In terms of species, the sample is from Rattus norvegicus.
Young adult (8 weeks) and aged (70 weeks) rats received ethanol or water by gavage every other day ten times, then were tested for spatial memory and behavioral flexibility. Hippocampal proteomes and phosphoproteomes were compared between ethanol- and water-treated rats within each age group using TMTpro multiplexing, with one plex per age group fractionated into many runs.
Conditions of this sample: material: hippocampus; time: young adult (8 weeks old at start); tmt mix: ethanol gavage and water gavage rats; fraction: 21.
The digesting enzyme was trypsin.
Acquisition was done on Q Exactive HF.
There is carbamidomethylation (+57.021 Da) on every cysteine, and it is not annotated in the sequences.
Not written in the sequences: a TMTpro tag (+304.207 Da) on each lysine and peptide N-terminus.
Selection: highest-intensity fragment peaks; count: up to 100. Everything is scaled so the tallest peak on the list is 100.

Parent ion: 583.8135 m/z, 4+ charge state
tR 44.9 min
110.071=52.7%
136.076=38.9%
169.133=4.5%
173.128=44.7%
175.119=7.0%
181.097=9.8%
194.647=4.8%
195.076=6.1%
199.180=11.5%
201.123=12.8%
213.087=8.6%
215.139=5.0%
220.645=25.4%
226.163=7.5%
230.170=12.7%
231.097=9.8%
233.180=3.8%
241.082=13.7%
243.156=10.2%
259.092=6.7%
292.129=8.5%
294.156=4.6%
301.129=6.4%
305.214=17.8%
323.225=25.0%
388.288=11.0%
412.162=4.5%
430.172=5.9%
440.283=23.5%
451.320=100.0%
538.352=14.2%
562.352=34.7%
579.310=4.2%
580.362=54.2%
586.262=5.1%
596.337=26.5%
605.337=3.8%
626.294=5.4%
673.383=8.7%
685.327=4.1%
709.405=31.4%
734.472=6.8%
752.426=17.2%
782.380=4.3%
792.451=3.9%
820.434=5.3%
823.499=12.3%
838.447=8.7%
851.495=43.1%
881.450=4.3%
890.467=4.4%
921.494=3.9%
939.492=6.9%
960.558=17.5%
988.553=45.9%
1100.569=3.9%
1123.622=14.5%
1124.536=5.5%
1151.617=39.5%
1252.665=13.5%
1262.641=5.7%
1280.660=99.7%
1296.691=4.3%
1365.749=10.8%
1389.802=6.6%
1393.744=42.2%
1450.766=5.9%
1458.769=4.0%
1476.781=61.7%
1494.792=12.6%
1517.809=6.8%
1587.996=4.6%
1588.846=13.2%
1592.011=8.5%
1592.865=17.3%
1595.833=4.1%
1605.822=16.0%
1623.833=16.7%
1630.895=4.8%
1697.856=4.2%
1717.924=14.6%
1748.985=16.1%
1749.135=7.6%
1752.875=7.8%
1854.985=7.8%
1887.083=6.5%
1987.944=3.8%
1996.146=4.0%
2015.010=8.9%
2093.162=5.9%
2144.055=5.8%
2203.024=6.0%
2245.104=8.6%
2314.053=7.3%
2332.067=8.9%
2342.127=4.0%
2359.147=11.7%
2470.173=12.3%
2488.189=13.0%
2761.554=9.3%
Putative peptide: YQVGVHYELTEEEK 99%
Modified residues: only the fixed ones; Error: +0.2 ppm
Annotation:
451.320	y1
226.163	y1 2+
580.362	y2
709.405	y3
838.447	y4
939.492	y5
596.337	b2
752.426	b4
851.495	b5
988.553	b6
1151.617	b7
1280.660	b8
1393.744	b9
1494.792	b10
1623.833	b11
1752.875	b12
562.352	y2-H2O
820.434	y4-H2O
1262.641	b8-H2O
1476.781	b10-H2O
1605.822	b11-H2O
440.283	a1
823.499	a5
960.558	a6
1123.622	a7
1252.665	a8
1365.749	a9
1595.833	a11
579.310	p-H2O 4+
213.087	internal-TE-H2O
215.139	internal-LT
231.097	internal-TE
241.082	internal-EE-H2O
259.092	internal-EE
294.156	internal-GVH
301.129	internal-HY
412.162	internal-HYE-H2O
430.172	internal-HYE
110.071	immonium H
136.076	immonium Y
305.214	tag ion